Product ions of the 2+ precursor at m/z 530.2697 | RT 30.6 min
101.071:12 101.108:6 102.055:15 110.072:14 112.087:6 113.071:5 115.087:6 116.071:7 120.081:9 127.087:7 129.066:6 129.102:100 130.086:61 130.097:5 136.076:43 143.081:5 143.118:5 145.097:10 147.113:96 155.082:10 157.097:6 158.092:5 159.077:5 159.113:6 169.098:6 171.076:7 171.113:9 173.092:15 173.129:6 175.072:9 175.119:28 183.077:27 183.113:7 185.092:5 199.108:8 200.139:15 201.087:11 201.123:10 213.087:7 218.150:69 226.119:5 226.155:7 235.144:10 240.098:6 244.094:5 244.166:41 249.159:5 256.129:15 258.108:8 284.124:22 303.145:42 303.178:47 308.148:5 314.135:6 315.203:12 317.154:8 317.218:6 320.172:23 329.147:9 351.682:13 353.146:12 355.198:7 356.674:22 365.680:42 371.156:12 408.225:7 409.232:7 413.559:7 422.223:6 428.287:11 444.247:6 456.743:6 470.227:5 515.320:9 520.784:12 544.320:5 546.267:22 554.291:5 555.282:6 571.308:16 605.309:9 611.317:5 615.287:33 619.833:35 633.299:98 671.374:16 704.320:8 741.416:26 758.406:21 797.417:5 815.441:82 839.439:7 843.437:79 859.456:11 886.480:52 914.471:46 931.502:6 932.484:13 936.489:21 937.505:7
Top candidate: (ac)-SATSVQEAPK - 99%
PTMs: acetylation on the N-terminus | Molecular formula: C44H74N12O18 | Monoisotopic mass: 1058.5244 Da | Precursor error: +0.4 ppm | Intensity explained: 29% | Bonds covered: 7 of 9 | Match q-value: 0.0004 | Protein match: Mitochondrial 2-oxoglutarate/malate carrier protein (Dmel\CG1907, Q9VAJ9) | Residues: 2-11
Interpreted peaks: Imm-Q = 101.071 | Imm-K = 101.108 | a1 = 102.055 | y1-H2O = 129.102 | y1-NH3 = 130.086 | y1 = 147.113 | a2 = 173.092 | b2-H2O = 183.077 | b2 = 201.087 | y2-H2O = 226.155 | y2 = 244.166 | b3-H2O = 284.124 | y3 = 315.203 | QEA internal = 329.147 | b4-H2O = 371.156 | y4 = 444.247 | y9-H2O++ = 456.743 | b5-H2O = 470.227 | y5-H2O = 554.291 | y5-NH3 = 555.282 | y6 = 671.374 | y7 = 758.406 | y8 = 859.456

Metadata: This sample is of Drosophila melanogaster origin. Proteolytic enzyme: trypsin. Instrument: Q Exactive, HCD.